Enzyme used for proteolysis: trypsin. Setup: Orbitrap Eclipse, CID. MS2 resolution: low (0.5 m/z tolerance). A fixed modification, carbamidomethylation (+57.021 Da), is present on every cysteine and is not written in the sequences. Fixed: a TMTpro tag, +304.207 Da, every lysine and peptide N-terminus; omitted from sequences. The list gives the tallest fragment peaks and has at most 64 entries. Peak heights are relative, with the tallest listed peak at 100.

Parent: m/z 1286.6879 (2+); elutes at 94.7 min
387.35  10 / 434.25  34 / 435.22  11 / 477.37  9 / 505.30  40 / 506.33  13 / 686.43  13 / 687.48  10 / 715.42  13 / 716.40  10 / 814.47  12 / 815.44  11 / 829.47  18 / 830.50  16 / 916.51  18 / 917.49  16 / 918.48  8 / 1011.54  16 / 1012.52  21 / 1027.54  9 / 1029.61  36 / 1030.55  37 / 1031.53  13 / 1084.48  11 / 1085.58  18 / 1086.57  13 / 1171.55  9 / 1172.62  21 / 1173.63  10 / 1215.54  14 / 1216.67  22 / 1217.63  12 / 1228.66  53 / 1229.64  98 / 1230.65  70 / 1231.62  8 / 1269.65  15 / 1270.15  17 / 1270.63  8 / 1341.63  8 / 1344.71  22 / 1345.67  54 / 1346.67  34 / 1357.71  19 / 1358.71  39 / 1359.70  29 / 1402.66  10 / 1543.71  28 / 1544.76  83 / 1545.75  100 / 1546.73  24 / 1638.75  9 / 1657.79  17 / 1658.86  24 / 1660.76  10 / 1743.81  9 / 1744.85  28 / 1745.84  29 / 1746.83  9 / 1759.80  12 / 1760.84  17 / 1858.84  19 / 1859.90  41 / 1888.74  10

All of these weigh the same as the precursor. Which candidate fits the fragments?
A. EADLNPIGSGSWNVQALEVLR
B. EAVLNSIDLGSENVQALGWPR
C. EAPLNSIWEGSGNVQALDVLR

Answer: C, EAPLNSIWEGSGNVQALDVLR. Matched b and y ions stand at 7 for A, 5 for B and 19 for C.

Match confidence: 0.99
Identified fragments:
m/z 387.35: y3
m/z 434.25: b1
m/z 435.22: b1 13C
m/z 477.37: a2
m/z 505.30: b2
m/z 506.33: b2 13C
m/z 686.43: y6
m/z 715.42: b4
m/z 814.47: y7
m/z 829.47: b5
m/z 916.51: b6
m/z 1011.54: b7-H2O
m/z 1012.52: b7-NH3
m/z 1027.54: y9
m/z 1029.61: b7
m/z 1084.48: y10
m/z 1171.55: y11
m/z 1215.54: b8
m/z 1228.66: y12
m/z 1344.71: b9
m/z 1357.71: y13
m/z 1543.71: y14
m/z 1545.75: b12
m/z 1546.73: b12 13C
m/z 1743.81: y16